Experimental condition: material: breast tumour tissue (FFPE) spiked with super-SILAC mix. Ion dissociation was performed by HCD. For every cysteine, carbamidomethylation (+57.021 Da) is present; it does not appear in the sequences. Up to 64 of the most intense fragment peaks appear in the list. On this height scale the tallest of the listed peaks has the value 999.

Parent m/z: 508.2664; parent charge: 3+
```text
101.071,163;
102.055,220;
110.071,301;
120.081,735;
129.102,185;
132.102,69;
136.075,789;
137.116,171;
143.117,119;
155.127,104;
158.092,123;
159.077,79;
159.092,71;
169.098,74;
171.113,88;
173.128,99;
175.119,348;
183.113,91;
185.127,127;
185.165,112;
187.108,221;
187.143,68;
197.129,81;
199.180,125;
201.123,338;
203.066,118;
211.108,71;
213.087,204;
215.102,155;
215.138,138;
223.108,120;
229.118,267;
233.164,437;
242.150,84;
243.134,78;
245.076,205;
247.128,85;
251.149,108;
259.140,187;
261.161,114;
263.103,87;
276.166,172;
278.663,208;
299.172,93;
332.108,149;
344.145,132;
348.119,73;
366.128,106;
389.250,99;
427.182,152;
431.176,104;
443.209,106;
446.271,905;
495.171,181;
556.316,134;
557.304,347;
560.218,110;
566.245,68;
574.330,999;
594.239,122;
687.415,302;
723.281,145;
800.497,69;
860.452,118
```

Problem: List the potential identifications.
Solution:
1. YSDEVEIIQGLTR	confident, 99%

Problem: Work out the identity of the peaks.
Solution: 101.071 [immonium Q], 102.055 [immonium E], 136.075 [immonium Y], 143.117 [internal-GL-CO], 158.092 [y1-NH3], 171.113 [internal-GL], 175.119 [y1], 187.143 [internal-LT-CO], 197.129 [internal-LT-H2O], 201.123 [internal-EV-CO], 203.066 [internal-SD], 211.108 [internal-EV-H2O], 215.138 [internal-LT], 223.108 [a2], 229.118 [internal-EV], 242.150 [internal-IQ], 243.134 [internal-EI], 245.076 [internal-DE], 259.140 [y2-NH3], 276.166 [y2], 278.663 [y5-H2O 2+], 299.172 [internal-IQG], 332.108 [internal-SDE], 344.145 [internal-DEV], 348.119 [b3-H2O], 366.128 [b3], 389.250 [y3], 431.176 [internal-SDEV], 446.271 [y4], 495.171 [b4], 556.316 [y5-H2O], 557.304 [y5-NH3], 566.245 [a5], 574.330 [y5], 594.239 [b5], 687.415 [y6], 723.281 [b6], 800.497 [y7]

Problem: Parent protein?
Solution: Collagen alpha-1(VI) chain (COL6A1, P12109), residues 93 to 105.

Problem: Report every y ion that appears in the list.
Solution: y1, y2, y3, y4, y5, y6 and y7.

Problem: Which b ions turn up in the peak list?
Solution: b3, b4, b5 and b6.

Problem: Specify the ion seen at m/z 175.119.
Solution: The ion y1 accounts for m/z 175.119: the last residue (R), charge 1+.